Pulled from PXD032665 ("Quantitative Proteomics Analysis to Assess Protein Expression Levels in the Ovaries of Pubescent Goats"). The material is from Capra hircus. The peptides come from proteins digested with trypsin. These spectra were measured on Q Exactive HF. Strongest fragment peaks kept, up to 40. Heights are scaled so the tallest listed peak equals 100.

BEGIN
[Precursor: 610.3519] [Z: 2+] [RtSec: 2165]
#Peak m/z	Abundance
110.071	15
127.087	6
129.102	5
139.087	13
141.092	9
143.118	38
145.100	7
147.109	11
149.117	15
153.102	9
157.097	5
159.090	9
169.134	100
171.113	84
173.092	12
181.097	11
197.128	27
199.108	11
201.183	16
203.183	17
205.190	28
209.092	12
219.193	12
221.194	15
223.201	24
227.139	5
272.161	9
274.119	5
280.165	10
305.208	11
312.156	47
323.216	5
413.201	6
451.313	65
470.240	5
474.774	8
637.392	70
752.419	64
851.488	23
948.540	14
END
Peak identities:
451.313: y1
637.392: y2
752.419: y3
851.488: y4
948.540: y5
474.774: y5(2+)
171.113: b2
272.161: b3
153.102: b2-H2O
143.118: a2
169.134: int PV-CO
173.092: int AT
181.097: int TP-H2O
197.128: int PV
199.108: int TP
312.156: int PVD
413.201: int TPVD
159.090: imm(W)
Match: VATPVDWK(itraq8) - 99%
Modifications: an iTRAQ 8-plex tag on K8
Formula: C50[13C]7H90N13[15N]O15
Precursor error: -1.9 ppm
Intensity explained: 71%
Bonds covered: 6 of 7
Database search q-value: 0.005